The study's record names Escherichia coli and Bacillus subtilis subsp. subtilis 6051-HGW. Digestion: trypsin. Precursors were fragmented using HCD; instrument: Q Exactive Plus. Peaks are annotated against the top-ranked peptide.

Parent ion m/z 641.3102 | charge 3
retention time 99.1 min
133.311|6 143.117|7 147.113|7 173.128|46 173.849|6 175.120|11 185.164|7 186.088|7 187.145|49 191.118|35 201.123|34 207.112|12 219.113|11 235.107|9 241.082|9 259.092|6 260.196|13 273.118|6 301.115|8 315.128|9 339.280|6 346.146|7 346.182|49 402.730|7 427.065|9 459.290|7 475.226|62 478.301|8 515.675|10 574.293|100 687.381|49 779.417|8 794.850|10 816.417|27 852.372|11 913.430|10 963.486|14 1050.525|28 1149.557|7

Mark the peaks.
175.12 → y1 +R
346.18 → y3 +GN
475.23 → y4 +E
574.29 → y5 +V
687.38 → y6 +I
816.42 → y7 +E
963.49 → y8 +F
1050.53 → y9 +S
201.12 → b2 +SL
173.13 → a2
186.09 → internal GQ
207.11 → internal SF-28
235.11 → internal SF
241.08 → internal EE-18
259.09 → internal EE
301.12 → internal EGN
315.13 → internal EGQ

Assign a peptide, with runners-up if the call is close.
SLEEGQEVSFEIVEGNR, very strong

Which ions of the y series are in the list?
y1, y3, y4, y5, y6, y7, y8 and y9.